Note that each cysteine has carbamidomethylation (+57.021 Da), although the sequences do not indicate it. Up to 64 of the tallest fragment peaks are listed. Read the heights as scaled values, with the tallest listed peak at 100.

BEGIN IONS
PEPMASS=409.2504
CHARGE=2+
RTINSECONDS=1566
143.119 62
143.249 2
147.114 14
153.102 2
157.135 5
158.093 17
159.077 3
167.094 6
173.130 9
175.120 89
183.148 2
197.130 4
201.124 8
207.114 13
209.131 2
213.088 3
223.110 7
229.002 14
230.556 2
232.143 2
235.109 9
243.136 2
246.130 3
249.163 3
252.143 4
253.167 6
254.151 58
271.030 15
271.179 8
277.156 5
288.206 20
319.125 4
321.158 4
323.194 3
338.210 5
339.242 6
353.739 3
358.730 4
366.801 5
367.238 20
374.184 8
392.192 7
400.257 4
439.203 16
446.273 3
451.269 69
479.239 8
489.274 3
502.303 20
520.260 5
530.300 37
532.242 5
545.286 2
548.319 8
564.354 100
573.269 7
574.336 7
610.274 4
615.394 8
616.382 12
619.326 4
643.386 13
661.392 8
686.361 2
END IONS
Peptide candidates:
#1 VPGYLLR 0.45
Fragment assignments: 175.12 [y1]; 288.21 [y2]; 564.35 [y4]; 197.13 [b2]; 254.15 [b3]; 530.30 [b5]; 643.39 [b6]; 158.09 [y1-NH3]; 271.18 [y2-NH3]; 502.30 [a5]; 615.39 [a6]; 249.16 [int YL-CO]; 277.16 [int YL]

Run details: Sample organism: Homo sapiens. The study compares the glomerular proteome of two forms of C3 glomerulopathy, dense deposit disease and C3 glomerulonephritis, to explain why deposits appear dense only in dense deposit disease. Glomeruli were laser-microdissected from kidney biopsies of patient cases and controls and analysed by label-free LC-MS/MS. Sample details: material: laser-microdissected glomeruli (FFPE kidney biopsy); clinical group: dense deposit disease. Protease used: trypsin.